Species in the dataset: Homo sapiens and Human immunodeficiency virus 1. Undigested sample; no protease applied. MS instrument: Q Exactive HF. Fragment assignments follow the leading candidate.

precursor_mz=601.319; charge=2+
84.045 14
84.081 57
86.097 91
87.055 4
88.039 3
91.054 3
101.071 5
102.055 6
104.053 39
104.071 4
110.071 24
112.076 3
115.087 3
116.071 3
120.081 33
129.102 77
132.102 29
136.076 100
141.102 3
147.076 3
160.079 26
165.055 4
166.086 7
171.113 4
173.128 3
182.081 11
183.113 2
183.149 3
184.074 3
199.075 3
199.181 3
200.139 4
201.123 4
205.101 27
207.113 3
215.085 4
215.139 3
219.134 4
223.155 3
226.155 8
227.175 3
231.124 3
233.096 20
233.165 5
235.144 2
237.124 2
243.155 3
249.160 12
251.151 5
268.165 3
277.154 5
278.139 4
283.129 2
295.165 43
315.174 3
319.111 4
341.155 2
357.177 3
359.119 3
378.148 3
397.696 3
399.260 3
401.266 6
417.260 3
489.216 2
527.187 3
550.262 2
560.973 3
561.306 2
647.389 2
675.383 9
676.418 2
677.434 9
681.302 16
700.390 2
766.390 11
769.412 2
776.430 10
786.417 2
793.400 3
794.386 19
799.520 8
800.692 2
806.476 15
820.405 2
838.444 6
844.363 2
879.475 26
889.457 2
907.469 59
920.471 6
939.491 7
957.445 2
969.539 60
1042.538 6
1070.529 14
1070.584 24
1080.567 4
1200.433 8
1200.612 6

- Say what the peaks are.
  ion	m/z
y1 +I	132.102
y2 +Y	295.165
y5 +RIL	677.434
y6 +E	806.476
y7 +Y	969.539
y8 +T	1070.584
b2 +MT	233.096
b5 +YER	681.302
b5++	341.155
b6 +I	794.386
b6++	397.696
b7 +L	907.469
b8 +Y	1070.529
y2-H2O	277.154
b2-H2O	215.085
b3-H2O	378.148
b7-H2O	889.457
a2	205.101
a6	766.390
a7	879.475
a8	1042.538
IL-CO internal	199.181
IL internal	227.175
TYER internal	550.262
Imm-E-H2O	84.045
Imm-L/I	86.097
Imm-E	102.055
Imm-M	104.053
Imm-Y	136.076

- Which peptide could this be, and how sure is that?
  MTYERILYI
How sure: very strong, 99%